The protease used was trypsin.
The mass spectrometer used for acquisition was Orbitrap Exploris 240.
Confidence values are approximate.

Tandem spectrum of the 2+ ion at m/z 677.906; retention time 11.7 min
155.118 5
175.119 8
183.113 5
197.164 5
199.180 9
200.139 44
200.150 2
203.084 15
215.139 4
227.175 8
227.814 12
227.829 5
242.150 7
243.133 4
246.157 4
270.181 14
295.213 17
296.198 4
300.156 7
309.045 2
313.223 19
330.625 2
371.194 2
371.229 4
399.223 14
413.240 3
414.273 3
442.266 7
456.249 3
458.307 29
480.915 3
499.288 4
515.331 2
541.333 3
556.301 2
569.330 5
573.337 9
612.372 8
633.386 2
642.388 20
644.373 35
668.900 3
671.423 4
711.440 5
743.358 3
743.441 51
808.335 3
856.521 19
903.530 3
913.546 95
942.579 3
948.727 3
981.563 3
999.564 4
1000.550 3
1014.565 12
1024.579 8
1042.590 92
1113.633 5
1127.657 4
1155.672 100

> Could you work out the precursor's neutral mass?
Neutral mass = 2 × (m/z − 1.00728) = 1353.797 Da.

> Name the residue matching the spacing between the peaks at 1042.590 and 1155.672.
Gap: 113.082 | Match: leucine or isoleucine (L/I) | Residue mass: 113.084

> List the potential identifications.
  AKLEGLVADLVAR (99%)

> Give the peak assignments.
  1155.672 y11
  913.546 y9
  1042.590 y10
  743.441 y7
  200.139 b2
  644.373 y6
  458.307 y4
  642.388 y12^2
  313.223 b3
  856.521 y8
  295.213 b3-H2O
  270.181 internal GLV
  399.223 internal EGLV
  573.337 y5
  1024.579 y10-H2O
  175.119 y1
  612.372 b6
  442.266 b4
  300.156 internal LEG
  569.330 y11-H2O^2
  183.113 b2-NH3
  711.440 b7
  215.139 internal LE-CO
  371.229 internal KLE
  243.133 internal LE
  296.198 b3-NH3
  246.157 y2
  499.288 b5
  413.240 internal LEGL
  668.900 parent-H2O^2
  414.273 a4
  633.386 y12-H2O^2

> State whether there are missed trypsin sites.
Missed after K2; count 1.

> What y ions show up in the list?
y1, y2, y4, y5, y6, y7, y8, y9, y10, y11 and y12.